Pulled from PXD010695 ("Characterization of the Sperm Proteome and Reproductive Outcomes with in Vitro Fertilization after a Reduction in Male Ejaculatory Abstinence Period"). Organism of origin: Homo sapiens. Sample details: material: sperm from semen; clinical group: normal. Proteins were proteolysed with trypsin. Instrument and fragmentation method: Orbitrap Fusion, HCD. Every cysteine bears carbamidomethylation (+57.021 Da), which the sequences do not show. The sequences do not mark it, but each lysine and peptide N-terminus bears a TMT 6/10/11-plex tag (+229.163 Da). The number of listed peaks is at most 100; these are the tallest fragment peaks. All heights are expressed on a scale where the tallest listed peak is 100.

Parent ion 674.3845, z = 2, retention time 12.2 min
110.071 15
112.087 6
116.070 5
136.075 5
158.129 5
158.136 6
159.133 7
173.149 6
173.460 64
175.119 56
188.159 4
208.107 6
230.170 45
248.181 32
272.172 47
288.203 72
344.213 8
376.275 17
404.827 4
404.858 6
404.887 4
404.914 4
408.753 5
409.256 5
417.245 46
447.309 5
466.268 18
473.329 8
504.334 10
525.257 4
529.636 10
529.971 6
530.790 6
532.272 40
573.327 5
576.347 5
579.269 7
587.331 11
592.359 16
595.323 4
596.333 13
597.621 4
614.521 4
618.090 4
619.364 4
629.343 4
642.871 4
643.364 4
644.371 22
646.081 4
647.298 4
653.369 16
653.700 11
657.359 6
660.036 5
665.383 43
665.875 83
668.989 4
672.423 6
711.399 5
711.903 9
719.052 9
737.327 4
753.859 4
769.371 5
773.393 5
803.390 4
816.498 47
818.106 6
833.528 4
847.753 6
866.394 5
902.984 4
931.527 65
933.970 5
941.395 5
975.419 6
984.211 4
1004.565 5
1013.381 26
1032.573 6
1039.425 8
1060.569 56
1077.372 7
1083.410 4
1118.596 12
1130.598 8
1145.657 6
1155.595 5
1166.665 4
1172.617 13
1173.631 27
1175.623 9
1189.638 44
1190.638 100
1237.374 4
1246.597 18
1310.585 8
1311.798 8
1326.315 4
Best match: NKDDELR
Conf.: near certain
Modifications: only the fixed ones
Monoisotopic mass: 1346.7560 Da
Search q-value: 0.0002
Source protein: GDP-Man:Man(3)GlcNAc(2)-PP-Dol alpha-1,2-mannosyltransferase (ALG11, Q2TAA5)
Location: 347-353
Observed mass: 1346.754 Da
Order not fixed by the main ion series: none
Assignments:
665.875,precursor-NH3++
288.203,y2
931.527,b4
175.119,y1
1060.569,b5
816.498,b3
417.245,y3
230.170,tag ion
665.383,precursor-H2O++
532.272,y4
466.268,b4++
587.331,b6++
344.213,b1
1032.573,a5
530.790,b5++
112.087,imm R-NH3
1004.565,y6
647.298,y5